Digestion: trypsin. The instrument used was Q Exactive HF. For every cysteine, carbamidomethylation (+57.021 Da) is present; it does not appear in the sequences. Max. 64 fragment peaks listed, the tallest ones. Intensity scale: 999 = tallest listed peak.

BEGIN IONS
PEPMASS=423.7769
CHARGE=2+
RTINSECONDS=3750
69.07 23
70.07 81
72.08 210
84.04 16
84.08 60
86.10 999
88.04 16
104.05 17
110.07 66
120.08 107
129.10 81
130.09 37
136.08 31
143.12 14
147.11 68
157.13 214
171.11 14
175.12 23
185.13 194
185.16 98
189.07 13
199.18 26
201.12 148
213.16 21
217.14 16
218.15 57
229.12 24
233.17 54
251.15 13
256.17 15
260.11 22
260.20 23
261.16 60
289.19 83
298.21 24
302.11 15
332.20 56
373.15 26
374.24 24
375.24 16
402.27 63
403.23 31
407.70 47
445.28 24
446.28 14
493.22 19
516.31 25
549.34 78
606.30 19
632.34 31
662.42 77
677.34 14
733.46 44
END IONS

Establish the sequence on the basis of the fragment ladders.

A precursor at m/z 423.7769 with charge 2+ means a neutral mass of 845.539 Da.

We read the y series from the C-terminus, starting from water plus a proton (19.018):
y1 147.11: +128.09 = K
y2 218.15: +71.04 = A
y3 289.19: +71.04 = A
y4 402.27: +113.08 = L/I
y5 549.34: +147.07 = F
y6 662.42: +113.08 = L/I
y7 733.46: +71.04 = A
MH+ minus the last y ion: 113.09 = L/I

b ladder as read from the N-terminus, with a proton (1.007) as the base:
b2 185.13: +184.12 = possibly A + L/I (order not shown)
b3 298.21: +113.08 = L/I
b4 445.28: +147.07 = F

Answer: the peptide is IALFIAAK, with calculated mass 845.537 Da. The mass differences alone cannot distinguish L from I.

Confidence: very strong, 99%
Ion assignments: 84.08 = imm. K-17 | 86.10 = imm. L/I | 120.08 = imm. F | 129.10 = y1-18 | 130.09 = y1-17 | 147.11 = y1 | 157.13 = a2 | 185.13 = b2 | 201.12 = y2-17 | 218.15 = y2 | 233.17 = internal LF-28 | 256.17 = internal IAA | 261.16 = internal LF | 289.19 = y3 | 298.21 = b3 | 332.20 = internal ALF | 374.24 = internal LFI | 402.27 = y4 | 445.28 = b4 | 549.34 = y5 | 662.42 = y6 | 733.46 = y7